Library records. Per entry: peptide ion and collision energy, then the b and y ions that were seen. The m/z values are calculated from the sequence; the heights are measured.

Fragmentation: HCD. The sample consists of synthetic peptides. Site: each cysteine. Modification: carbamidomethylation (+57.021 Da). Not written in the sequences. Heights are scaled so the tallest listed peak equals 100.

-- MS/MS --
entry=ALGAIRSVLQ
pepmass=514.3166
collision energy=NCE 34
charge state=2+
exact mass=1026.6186
# m/z Int. annotation
843.505 100.0 y(8)
185.128 31.9 b(2)
881.557 28.8 b(9)
768.473 25.5 b(8)
147.076 19.1 y(1)
242.150 17.7 b(3)
715.446 15.0 y(6)
260.160 7.0 y(2)
602.362 6.9 y(5)
669.404 6.5 b(7)
786.483 6.4 y(7)
313.187 5.7 b(4)
582.372 3.3 b(6)
956.589 1.9 y(9)
384.740 1.4 b(8)++
426.271 0.5 b(5)

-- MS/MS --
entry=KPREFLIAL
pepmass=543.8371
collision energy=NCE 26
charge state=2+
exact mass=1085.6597
# m/z Int. annotation
478.290 100.0 b(8)++
442.771 82.3 b(7)++
203.139 37.9 y(2)
884.535 30.2 b(7)
771.451 18.4 b(6)
386.229 17.2 b(6)++
132.102 12.9 y(1)
955.572 9.4 b(8)
958.572 5.4 y(8)
316.223 3.6 y(3)
658.367 1.6 b(5)
511.299 0.7 b(4)
382.256 0.6 b(3)
861.519 0.5 y(7)
226.155 0.4 b(2)
329.687 0.4 b(5)++
479.790 0.2 y(8)++

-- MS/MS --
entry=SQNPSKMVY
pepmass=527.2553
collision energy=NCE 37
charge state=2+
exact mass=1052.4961
# m/z Int. annotation
216.098 100.0 b(2)
182.081 57.1 y(1)
773.361 32.3 b(7)
724.370 20.5 y(6)
330.141 15.8 b(3)
281.150 7.0 y(2)
362.689 5.8 y(6)++
514.226 5.6 b(5)
627.317 5.4 y(5)
872.429 5.3 b(8)
642.321 5.3 b(6)
838.413 5.2 y(7)

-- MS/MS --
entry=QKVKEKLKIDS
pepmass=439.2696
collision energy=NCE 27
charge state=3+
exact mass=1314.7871
# m/z Int. annotation
530.324 100.0 y(9)++
575.340 63.4 y(5)
106.050 56.5 y(1)
221.077 42.0 y(2)
594.372 40.2 y(10)++
480.790 31.9 y(8)++
462.256 25.8 y(4)
416.742 21.4 y(7)++
605.880 16.5 b(10)++
832.477 14.0 y(7)
703.435 13.3 y(6)
352.221 12.5 y(6)++

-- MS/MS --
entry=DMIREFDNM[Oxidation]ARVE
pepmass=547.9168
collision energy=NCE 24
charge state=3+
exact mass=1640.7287
# m/z Int. annotation
698.338 100.0 y(11)++
474.267 67.7 y(4)
148.060 63.0 y(1)
641.796 27.9 y(10)++
584.742 25.8 b(9)++
247.075 22.9 b(2)
907.398 15.8 b(7)
1021.441 15.1 b(8)
621.302 13.5 y(5)
403.230 12.4 y(3)
735.345 11.9 y(6)
368.176 10.8 y(6)++
360.159 8.7 b(3)
792.371 8.3 b(6)
645.302 8.0 b(5)
454.203 5.6 b(7)++
247.129 5.4 y(2)
425.690 5.0 y(7)++
311.155 4.9 y(5)++

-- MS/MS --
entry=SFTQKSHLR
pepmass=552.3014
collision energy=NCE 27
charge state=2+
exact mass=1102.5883
# m/z Int. annotation
435.251 100.0 y(7)++
512.294 65.5 y(4)
640.389 50.2 y(5)
869.495 48.1 y(7)
235.108 36.6 b(2)
768.448 34.2 y(6)
175.119 25.6 y(1)
508.785 18.1 y(8)++
336.155 14.2 b(3)
425.262 11.4 y(3)
929.484 9.9 b(8)
288.203 9.4 y(2)
384.727 7.3 y(6)++
464.214 4.1 b(4)

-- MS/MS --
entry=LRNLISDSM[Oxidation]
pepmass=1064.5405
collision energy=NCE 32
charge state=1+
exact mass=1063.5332
# m/z Int. annotation
812.462 100.0 b(7)
899.495 8.4 b(8)
270.192 4.9 b(2)
384.235 4.6 b(3)
610.404 4.0 b(5)
497.319 2.7 b(4)
697.436 1.8 b(6)
568.228 1.6 y(5)
253.085 1.5 y(2)
166.053 1.2 y(1)

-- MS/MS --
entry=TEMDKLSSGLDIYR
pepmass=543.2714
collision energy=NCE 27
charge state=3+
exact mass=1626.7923
# m/z Int. annotation
699.358 100.0 y(12)++
231.098 46.6 b(2)
566.293 46.5 y(4)
910.463 27.6 y(8)
763.880 18.9 y(13)++
451.266 18.5 y(3)
633.838 17.5 y(11)++
576.325 17.2 y(10)++
736.399 15.5 y(6)
823.431 14.3 y(7)
1023.547 11.7 y(9)
338.182 10.3 y(2)
949.430 9.3 b(9)
679.377 8.7 y(5)
175.119 5.1 y(1)
718.344 3.3 b(6)
805.376 3.2 b(7)
340.192 2.6 y(5)++
362.138 1.2 b(3)
283.650 1.2 y(4)++
477.165 1.2 b(4)
412.219 1.0 y(7)++
589.274 0.9 b(11)++
1151.642 0.8 y(10)
475.218 0.7 b(9)++
368.703 0.6 y(6)++

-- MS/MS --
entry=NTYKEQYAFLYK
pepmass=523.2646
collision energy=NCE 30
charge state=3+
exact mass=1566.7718
# m/z Int. annotation
570.329 100.0 y(4)
641.366 89.2 y(5)
310.176 88.2 y(2)
147.113 73.2 y(1)
676.848 61.9 y(10)++
595.316 58.2 y(9)++
423.260 48.7 y(3)
804.429 48.6 y(6)
1061.530 47.4 y(8)
932.488 29.5 y(7)
216.098 28.7 b(2)
764.357 8.5 b(6)
1189.625 7.9 y(9)
285.668 7.1 y(4)++
727.372 7.0 y(11)++

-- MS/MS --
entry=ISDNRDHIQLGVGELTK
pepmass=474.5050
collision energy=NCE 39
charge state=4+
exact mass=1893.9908
# m/z Int. annotation
147.113 100.0 y(1)
419.694 74.9 b(7)++
838.380 70.1 b(7)
547.309 67.8 y(5)
540.265 65.4 b(9)++
248.160 64.5 y(2)
361.245 37.8 y(3)
703.398 31.3 y(7)
476.236 21.0 b(8)++
201.123 20.7 b(2)
951.464 14.8 b(8)
816.483 14.3 y(8)
701.321 14.2 b(6)
646.377 12.6 y(6)
625.318 10.3 b(11)++
490.287 9.0 y(4)
596.807 4.6 b(10)++
586.294 3.8 b(5)
1079.523 2.9 b(9)
280.132 2.8 b(7)+++
944.541 2.8 y(9)

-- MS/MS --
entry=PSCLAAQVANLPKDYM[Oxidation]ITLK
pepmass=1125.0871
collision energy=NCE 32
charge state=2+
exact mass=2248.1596
# m/z Int. annotation
1125.572 100.0 b(11)
1124.602 31.0 y(9)
529.244 23.8 b(5)
345.123 23.6 b(3)
728.340 23.4 b(7)
458.207 21.8 b(4)
827.408 20.3 b(8)
600.281 18.7 b(6)
1422.766 17.3 y(12)
361.245 9.2 y(3)
1351.729 8.8 y(11)
784.427 8.4 y(6)
1521.834 8.2 y(13)
898.445 8.0 b(9)
1012.488 7.6 b(10)
899.454 6.1 y(7)
1237.686 6.1 y(10)
474.329 5.1 y(4)
1465.747 3.7 b(14)
260.197 3.7 y(2)
147.113 3.6 y(1)
1720.930 3.1 y(15)
621.364 2.9 y(5)
185.092 2.4 b(2)
860.969 2.3 y(15)++
1628.810 2.3 b(15)
896.487 2.3 y(16)++

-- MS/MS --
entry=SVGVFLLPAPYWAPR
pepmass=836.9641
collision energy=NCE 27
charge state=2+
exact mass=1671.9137
# m/z Int. annotation
957.494 100.0 y(8)
1070.578 18.3 y(9)
1330.719 9.2 b(12)
1330.731 9.2 y(11)
1183.662 9.0 y(10)
343.198 5.7 b(4)
244.129 5.4 b(3)
603.350 5.0 b(6)
716.434 4.5 b(7)
789.404 4.1 y(6)
490.266 2.7 b(5)
860.441 2.3 y(7)
272.172 1.8 y(2)
187.108 1.6 b(2)
479.251 1.5 y(8)++
535.793 0.8 y(9)++
529.288 0.6 y(4)
884.524 0.3 b(9)

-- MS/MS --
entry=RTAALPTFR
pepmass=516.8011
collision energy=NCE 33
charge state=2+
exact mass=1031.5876
# m/z Int. annotation
175.119 100.0 y(1)
513.314 86.4 b(5)
876.494 77.6 y(8)
711.415 42.2 b(7)
775.446 41.9 y(7)
858.483 36.8 b(8)
520.288 32.8 y(4)
704.409 13.9 y(6)
400.230 13.7 b(4)
633.372 9.5 y(5)
322.187 6.4 y(2)
258.156 4.3 b(2)
305.687 3.4 b(6)++
329.193 2.7 b(3)

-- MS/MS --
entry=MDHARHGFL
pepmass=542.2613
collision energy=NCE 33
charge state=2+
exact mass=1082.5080
# m/z Int. annotation
419.228 100.0 y(7)++
700.389 57.7 y(6)
403.180 41.7 b(7)++
837.448 24.5 y(7)
952.475 20.2 y(8)
384.134 20.2 b(3)
629.352 19.4 y(5)
473.251 10.1 y(4)
611.272 9.8 b(5)
805.352 8.9 b(7)
748.331 6.8 b(6)
279.170 6.8 y(2)
374.669 6.6 b(6)++
132.102 5.5 y(1)
455.171 3.7 b(4)
247.075 3.6 b(2)
336.192 2.6 y(3)